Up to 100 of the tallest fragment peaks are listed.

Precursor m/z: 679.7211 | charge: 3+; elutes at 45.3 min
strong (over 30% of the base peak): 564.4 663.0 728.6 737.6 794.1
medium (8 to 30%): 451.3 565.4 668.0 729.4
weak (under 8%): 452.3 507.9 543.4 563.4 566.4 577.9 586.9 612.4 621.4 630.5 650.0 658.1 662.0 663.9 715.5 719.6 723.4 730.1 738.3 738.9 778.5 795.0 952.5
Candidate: (tmtpro)-HEDTNLASSTIIK(tmtpro)
Estimated confidence: 0.99
Competing matches: nothing close
Mods: a TMTpro tag on the N-terminus and a TMTpro tag on K13
Explained intensity: 73%
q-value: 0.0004
From protein: S-arrestin (SAG, P10523)
Residues the ladder does not order: H1-L6, T10-I11
Matched peaks:
y1: 451.3
y1 isotope: 452.3
b6 2+: 507.9
y2: 564.4
y2 isotope: 565.4
b8 2+: 586.9
b9-H2O 2+: 621.4
b9 2+: 630.5
b11-H2O 2+: 728.6
b11 2+: 737.6
b12 2+: 794.1
y6: 952.5

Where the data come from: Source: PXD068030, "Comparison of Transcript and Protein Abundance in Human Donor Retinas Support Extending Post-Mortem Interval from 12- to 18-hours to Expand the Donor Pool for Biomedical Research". The sample was taken from Homo sapiens. Recorded for this sample: material: retina (macular punch inferior to fovea); mixed in multiplex: post-mortem interval 12 h and 18 h, 7 donors; fraction: high pH fraction 24% acetonitrile. Digestion was done with trypsin. For these measurements the instrument was Orbitrap Eclipse and fragmentation was done by CID. Fragment tolerance: 0.5 m/z.